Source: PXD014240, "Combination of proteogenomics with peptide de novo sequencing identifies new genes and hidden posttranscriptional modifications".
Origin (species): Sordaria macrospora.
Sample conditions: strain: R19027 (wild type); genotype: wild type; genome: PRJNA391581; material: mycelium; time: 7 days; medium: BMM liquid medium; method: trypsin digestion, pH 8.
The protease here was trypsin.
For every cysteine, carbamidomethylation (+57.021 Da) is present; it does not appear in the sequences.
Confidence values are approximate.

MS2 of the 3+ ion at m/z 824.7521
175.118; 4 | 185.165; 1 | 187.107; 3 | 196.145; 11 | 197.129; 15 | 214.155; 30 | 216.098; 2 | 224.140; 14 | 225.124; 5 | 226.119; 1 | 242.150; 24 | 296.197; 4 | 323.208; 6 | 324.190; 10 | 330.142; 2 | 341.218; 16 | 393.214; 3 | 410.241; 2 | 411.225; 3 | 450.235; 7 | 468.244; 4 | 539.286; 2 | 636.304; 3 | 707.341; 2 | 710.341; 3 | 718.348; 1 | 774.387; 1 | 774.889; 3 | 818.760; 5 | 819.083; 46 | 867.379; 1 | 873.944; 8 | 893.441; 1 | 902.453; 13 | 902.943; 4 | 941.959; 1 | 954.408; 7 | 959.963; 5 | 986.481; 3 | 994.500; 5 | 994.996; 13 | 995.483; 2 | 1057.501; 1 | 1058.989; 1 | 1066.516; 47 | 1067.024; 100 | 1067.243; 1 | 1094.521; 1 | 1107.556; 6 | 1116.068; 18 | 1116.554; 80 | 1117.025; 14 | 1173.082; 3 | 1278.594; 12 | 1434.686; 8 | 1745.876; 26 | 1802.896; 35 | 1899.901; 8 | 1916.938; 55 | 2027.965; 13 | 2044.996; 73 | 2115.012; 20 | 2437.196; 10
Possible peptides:
1) QLVSGANGPTLRPQVSCASWSTR, probability 0.99
Calculated monoisotopic mass: 2471.2339 Da
Error: +0.2 ppm
Backbone bonds with an ion: 15 of 22
From protein: Nucleoporin Nup159/Nup146 N-terminal domain-containing protein (SMACR_04904, A0A8S8ZPS7)
Position in protein: 192-214
Species: Sordaria macrospora
Measured neutral mass: 2471.234 Da
Stretches of unproven order: Q1-L2, P9-T10, P13-V15, S19-T22
Marked peaks:
175.118: y1
187.107: VS internal
214.155: a2
216.098: SGA internal
224.140: b2-H2O
225.124: b2-NH3
226.119: PQ internal
242.150: b2
323.208: b3-H2O
324.190: b3-NH3
330.142: SGAN internal
341.218: b3
410.241: b4-H2O
411.225: b4-NH3
468.244: b5-NH3
539.286: b6-NH3
636.304: y5
707.341: y6
710.341: b8-NH3
774.387: y13²⁺
818.760: p-H2O³⁺
819.083: p-NH3³⁺
867.379: y7
893.441: y16-NH3²⁺
954.408: y8
994.500: y18²⁺
1057.501: y20-H2O²⁺
1066.516: y20²⁺
1067.024: y20²⁺ iso1
1107.556: y21-NH3²⁺
1116.068: y21²⁺
1278.594: y11
1434.686: y12
1745.876: y15
1802.896: y16
1899.901: y17-NH3
1916.938: y17
2027.965: y19-NH3
2044.996: y19
2115.012: y20-NH3